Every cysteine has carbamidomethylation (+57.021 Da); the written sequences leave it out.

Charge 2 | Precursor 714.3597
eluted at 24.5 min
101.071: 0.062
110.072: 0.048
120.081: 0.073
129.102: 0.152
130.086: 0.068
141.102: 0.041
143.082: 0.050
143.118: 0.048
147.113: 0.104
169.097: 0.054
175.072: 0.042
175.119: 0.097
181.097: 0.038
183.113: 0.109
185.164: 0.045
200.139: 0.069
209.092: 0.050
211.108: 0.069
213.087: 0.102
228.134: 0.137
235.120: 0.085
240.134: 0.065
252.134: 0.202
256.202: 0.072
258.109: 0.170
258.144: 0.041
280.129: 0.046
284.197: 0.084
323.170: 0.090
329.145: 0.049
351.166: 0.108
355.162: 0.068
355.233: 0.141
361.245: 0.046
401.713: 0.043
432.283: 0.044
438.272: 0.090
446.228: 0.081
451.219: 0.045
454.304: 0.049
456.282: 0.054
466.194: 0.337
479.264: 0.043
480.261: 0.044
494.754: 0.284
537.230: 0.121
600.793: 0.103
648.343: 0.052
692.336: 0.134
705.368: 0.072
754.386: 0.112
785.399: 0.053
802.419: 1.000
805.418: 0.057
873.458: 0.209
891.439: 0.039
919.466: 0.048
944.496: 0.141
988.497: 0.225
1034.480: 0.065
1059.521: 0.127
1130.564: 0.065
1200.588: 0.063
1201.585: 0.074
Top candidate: LNPDPHFQGFQK
Probability correct: 99%
Modifications: none
Formula: C66H94N18O18
Monoisotopic mass: 1426.6993 Da
Precursor mass error: +3.8 ppm
Matched intensity: 28%
Bond coverage: 6 of 11
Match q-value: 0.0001
From protein: Holliday junction recognition protein (HJURP, Q8NCD3)
Location: 627-638
Neutral mass: 1426.705 Da
Order not fixed by the main ion series: L1-N2, P3-D4, F7-Q8, G9-Q11
Ions assigned: Q immonium at 101.071 | H immonium at 110.072 | F immonium at 120.081 | y1-H2O at 129.102 | y1-NH3 at 130.086 | y1 at 147.113 | a2 at 200.139 | b2-NH3 at 211.108 | b2 at 228.134 | y2-NH3 at 258.144 | y7++ at 446.228 | y4 at 479.264 | y8++ at 494.754 | y10++ at 600.793 | y6 at 754.386 | y7 at 891.439 | y8 at 988.497 | y10 at 1200.588 | y10 13C at 1201.585

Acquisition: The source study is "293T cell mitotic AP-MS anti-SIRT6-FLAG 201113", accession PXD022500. The sample originates from Homo sapiens. Experimental condition: strain: HEK293T; material: cells; treatment: paclitaxel (mitotic arrest); time: mitosis; medium: DMEM with 10% fetal bovine serum; extract: anti-FLAG immunoprecipitation, in-gel digest. Proteins were proteolysed with trypsin. Fragmentation: HCD; instrument: Q Exactive HF.